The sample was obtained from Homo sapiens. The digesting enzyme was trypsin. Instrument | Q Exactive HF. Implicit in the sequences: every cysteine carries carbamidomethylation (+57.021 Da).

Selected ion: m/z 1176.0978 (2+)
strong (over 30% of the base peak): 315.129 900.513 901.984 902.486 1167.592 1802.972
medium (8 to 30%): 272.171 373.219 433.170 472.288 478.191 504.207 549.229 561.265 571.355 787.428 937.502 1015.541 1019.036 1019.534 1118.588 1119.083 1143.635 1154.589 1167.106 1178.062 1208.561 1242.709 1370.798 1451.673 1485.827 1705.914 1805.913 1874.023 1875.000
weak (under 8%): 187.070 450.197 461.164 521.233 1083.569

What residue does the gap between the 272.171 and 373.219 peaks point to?
They sit 101.048 apart, and that matches threonine (T) (residue mass 101.048).

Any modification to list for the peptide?
No, nothing to report.

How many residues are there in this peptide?
It has 21 residues.

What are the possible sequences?
DAQYAPGYDKVKDISEVVTPR [99%]

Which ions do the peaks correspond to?
187.07 → b2+
272.17 → y2+
315.13 → b3+
373.22 → y3+
433.17 → internal PGYD
450.20 → a4+
461.16 → b4-NH3+
472.29 → y4+
478.19 → b4+
521.23 → a5+
549.23 → b5+
561.27 → internal PGYDK
571.36 → y5+
787.43 → y7+
900.51 → y8+
901.98 → y16++
902.49 → y16++ iso1
937.50 → y17++
1015.54 → y9+
1019.04 → y18++
1019.53 → y18++ iso1
1118.59 → y20++
1119.08 → y20++ iso1
1143.64 → y10+
1167.59 → precursor-NH3++
1208.56 → b11+
1242.71 → y11+
1370.80 → y12+
1451.67 → b13+
1485.83 → y13+
1705.91 → y15+
1802.97 → y16+

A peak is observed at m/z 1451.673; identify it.
The peak at m/z 1451.673 is the ion b13+, which here means the first 13 residues (DAQYAPGYDKVKD), charge 1+.

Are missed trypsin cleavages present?
Total missed: 2 (after K10 and K12).